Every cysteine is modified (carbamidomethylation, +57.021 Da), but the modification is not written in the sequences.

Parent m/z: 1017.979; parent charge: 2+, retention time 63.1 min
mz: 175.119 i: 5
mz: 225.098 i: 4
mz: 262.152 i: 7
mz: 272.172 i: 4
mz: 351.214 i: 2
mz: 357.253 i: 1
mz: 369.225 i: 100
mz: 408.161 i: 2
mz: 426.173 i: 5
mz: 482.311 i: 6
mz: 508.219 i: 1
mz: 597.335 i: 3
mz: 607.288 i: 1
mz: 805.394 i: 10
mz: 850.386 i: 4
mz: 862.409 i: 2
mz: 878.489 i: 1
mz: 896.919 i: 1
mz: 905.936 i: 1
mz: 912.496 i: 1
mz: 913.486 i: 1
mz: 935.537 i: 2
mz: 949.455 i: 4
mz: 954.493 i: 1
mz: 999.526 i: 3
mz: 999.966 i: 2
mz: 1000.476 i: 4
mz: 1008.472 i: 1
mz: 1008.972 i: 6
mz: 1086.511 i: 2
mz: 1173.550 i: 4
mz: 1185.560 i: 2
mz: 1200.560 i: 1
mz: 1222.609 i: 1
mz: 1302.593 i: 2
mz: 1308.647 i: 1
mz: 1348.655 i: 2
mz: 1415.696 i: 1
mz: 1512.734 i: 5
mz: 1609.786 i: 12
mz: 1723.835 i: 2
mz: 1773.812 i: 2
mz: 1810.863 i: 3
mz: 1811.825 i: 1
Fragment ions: y1 +R at 175.119; y2 +S at 262.152; y4 +MD at 508.219; y5 +V at 607.288; y7 +GW at 850.386; y10 +SHV at 1173.550; y11 +E at 1302.593; y12 +L at 1415.696; y13 +P at 1512.734; y14 +P at 1609.786; y14^2+ at 805.394; y15 +N at 1723.835; y16 +S at 1810.863; y16^2+ at 905.936; b2 +HS at 225.098; b4 +SN at 426.173; b8 at 862.409; b10 +SH at 1086.511; b11 +V at 1185.560; b16 at 1773.812; y16-H2O^2+ at 896.919; b4-H2O at 408.161; precursor-H2O^2+ at 1008.972
Best match: HSSNPPLESHVGWVMDSR [99%]
Elemental formula: C87H131N27O28S; Matched intensity: 38%; Organism: Homo sapiens; Observed mass: 2033.943 Da

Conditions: The specimen is from Homo sapiens. Conditions of this sample: material: cells; extract: anti-Flag immunoprecipitation. Digest: trypsin. MS2 spectra: HCD, acquired on Q Exactive HF.